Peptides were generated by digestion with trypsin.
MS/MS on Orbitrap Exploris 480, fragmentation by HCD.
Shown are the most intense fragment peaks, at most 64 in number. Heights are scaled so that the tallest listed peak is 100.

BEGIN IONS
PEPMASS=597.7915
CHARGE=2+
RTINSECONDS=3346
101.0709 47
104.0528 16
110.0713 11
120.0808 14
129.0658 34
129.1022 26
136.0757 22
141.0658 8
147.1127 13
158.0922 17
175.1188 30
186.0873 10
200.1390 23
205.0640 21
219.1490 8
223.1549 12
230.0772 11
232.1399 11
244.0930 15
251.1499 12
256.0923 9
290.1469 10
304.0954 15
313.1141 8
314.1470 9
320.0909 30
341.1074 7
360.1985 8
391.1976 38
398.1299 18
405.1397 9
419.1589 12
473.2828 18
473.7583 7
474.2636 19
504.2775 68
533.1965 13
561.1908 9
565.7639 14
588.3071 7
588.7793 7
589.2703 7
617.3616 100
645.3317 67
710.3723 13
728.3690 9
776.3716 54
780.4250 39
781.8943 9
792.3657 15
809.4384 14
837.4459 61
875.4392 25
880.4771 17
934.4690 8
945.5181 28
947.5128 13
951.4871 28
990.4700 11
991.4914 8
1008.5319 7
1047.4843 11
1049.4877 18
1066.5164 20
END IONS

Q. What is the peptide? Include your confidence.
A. GADNGYLLTDR [99%]

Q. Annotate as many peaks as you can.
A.
101.0709	a2
129.0658	b2
136.0757	imm Y
158.0922	y1-NH3
175.1188	y1
230.0772	internal-DN
244.0930	b3
290.1469	y2
341.1074	b4-NH3
391.1976	y3
398.1299	b5-NH3
504.2775	y4
561.1908	b6-NH3
617.3616	y5
780.4250	y6
837.4459	y7
934.4690	y8-NH3
951.4871	y8
1049.4877	y9-NH3
1066.5164	y9
Likely interfering peptide: M(+15.99)GDVMGDLQGR (2+, m/z 597.76): b2 205.0640, y2 232.1399, b3 320.0909, y3 360.1985, b4 419.1589, y4 473.2828, y5 588.3071, y6 645.3317, y7 776.3716, y8 875.4392, y9 990.4700, y10 1047.4843